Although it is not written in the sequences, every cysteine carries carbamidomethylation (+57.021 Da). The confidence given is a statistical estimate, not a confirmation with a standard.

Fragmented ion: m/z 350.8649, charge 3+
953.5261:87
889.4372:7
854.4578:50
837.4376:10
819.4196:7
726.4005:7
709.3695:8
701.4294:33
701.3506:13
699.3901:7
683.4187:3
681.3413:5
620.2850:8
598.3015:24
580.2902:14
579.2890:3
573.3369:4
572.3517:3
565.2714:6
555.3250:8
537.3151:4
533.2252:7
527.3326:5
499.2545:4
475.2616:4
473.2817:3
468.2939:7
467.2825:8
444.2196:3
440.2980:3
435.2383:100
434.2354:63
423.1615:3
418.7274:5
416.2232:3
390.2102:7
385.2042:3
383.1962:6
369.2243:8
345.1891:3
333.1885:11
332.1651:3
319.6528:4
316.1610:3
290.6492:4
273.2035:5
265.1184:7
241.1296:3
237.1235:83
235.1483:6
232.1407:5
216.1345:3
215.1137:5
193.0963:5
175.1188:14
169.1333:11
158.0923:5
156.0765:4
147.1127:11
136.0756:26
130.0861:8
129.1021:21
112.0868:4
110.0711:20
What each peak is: 175.1188 -> y1 +R, 369.2243 -> y3 +PP, 726.4005 -> y6 +SNR, 854.4578 -> y7 +Q, 953.5261 -> y8 +V, 390.2102 -> b7²⁺, 158.0923 -> y1-NH3, 709.3695 -> y6-NH3, 837.4376 -> y7-NH3, 418.7274 -> y7-H2O²⁺, 169.1333 -> a2, 345.1891 -> p-NH3³⁺, 112.0868 -> R-NH3 immonium
Putative peptide: PVQSNRPPR
Posterior probability: 99%
Molecular formula: C44H75N17O13
Calculated mass: 1049.5730 Da
Precursor mass error: -0.1 ppm
Share of listed intensity explained: 26%
Backbone bonds with an ion: 6 of 8
Order not fixed by the main ion series: S4-R6

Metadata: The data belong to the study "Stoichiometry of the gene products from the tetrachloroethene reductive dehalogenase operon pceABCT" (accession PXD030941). The proteins were cleaved with trypsin. MS used: Orbitrap Exploris 480.